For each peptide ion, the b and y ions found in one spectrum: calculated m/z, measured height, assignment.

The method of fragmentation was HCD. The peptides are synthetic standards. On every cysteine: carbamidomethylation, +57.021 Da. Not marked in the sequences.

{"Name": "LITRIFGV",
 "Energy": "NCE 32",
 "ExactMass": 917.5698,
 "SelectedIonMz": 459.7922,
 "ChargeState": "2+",
 "peaks": [[118.086, 4, "y1+"], [175.108, 7, "y2+"], [227.175, 5, "b2+"], [322.176, 2, "y3+"], [484.324, 7, "b4+"], [591.361, 4, "y5+"], [597.408, 5, "b5+"], [692.409, 100, "y6+"], [744.477, 6, "b6+"], [801.498, 7, "b7+"], [805.493, 21, "y7+"]]}

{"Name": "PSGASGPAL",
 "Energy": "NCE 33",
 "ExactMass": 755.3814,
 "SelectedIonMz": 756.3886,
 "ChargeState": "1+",
 "peaks": [[185.092, 17, "b2+"], [203.139, 6, "y2+"], [242.114, 63, "b3+"], [300.192, 100, "y3+"], [313.151, 97, "b4+"], [357.213, 41, "y4+"], [400.183, 44, "b5+"], [444.245, 27, "y5+"], [457.204, 29, "b6+"], [515.282, 5, "y6+"], [554.257, 11, "b7+"], [572.304, 6, "y7+"], [625.294, 28, "b8+"], [659.336, 8, "y8+"]]}

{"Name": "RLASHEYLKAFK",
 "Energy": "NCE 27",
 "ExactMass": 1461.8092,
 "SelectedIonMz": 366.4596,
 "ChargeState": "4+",
 "peaks": [[147.113, 27, "y1+"], [183.113, 5, "y3++"], [247.160, 2, "y4++"], [270.192, 14, "b2+"], [283.164, 27, "b5++"], [294.181, 29, "y2+"], [303.702, 1, "y5++"], [341.230, 17, "b3+"], [345.859, 6, "y8+++"], [347.685, 100, "b6++"], [365.218, 41, "y3+"], [374.870, 3, "y9+++"], [385.234, 4, "y6++"], [390.552, 6, "b10+++"], [428.262, 25, "b4+"], [429.217, 59, "b7++"], [439.575, 4, "b11+++"], [449.755, 3, "y7++"], [485.759, 8, "b8++"], [493.313, 12, "y4+"], [518.285, 9, "y8++"], [549.806, 3, "b9++"], [561.801, 3, "y9++"], [565.320, 16, "b5+"], [585.325, 6, "b10++"], [606.397, 4, "y5+"], [694.363, 20, "b6+"], [769.461, 4, "y6+"], [857.426, 6, "b7+"], [898.503, 2, "y7+"], [970.510, 4, "b8+"]]}

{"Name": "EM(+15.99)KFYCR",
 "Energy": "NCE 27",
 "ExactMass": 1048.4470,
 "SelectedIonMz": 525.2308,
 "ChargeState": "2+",
 "peaks": [[175.119, 11, "y1+"], [277.085, 18, "b2+"], [335.150, 23, "y2+"], [387.192, 34, "y5++"], [405.180, 2, "b3+"], [460.710, 48, "y6++"], [498.213, 83, "y3+"], [552.249, 5, "b4+"], [645.281, 100, "y4+"], [773.376, 71, "y5+"], [875.343, 2, "b6+"]]}